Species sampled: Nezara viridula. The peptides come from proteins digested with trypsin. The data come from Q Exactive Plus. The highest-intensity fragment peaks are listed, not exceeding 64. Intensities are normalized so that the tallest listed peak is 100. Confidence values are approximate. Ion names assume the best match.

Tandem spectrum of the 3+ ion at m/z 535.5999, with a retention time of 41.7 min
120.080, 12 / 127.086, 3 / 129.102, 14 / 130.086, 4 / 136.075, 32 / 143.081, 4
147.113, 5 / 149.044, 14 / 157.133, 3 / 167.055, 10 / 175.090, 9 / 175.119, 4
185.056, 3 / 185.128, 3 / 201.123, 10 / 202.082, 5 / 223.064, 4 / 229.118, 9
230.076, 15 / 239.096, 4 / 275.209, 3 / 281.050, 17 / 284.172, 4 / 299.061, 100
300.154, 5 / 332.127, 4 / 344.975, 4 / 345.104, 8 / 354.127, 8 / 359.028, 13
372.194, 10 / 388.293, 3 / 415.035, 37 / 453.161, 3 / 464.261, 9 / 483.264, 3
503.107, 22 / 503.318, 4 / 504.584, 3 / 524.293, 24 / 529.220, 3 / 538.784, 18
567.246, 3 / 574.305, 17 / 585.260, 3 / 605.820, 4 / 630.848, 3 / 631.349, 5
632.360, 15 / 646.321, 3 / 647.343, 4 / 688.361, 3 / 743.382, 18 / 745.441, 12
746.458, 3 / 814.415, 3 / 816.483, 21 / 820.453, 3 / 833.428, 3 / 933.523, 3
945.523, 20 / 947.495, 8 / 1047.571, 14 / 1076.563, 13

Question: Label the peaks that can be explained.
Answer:
  147.113 y1
  275.209 y2
  388.293 y3
  503.318 y4
  632.360 y5
  745.441 y6
  816.483 y7
  945.523 y8
  1076.563 y9
  538.784 y9^2
  574.305 y10^2
  630.848 y11^2
  688.361 y12^2
  230.076 b2
  345.104 b3
  529.220 b5
  129.102 y1-H2O
  130.086 y1-NH3
  464.261 y8-H2O^2
  202.082 a2
  300.154 DLA internal
  332.127 AME internal

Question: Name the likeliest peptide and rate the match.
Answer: NDDLAMEAIEDLKK
Reliability: 0.99

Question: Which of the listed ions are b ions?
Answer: b2, b3 and b5.

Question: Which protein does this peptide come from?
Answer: Uncharacterized protein (NEZAVI_LOCUS5222, A0A9P0H4V5), residues 188 to 201.

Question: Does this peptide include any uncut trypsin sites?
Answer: 1, namely after K13.

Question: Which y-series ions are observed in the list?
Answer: y1, y2, y3, y4, y5, y6, y7, y8, y9, y10, y11 and y12.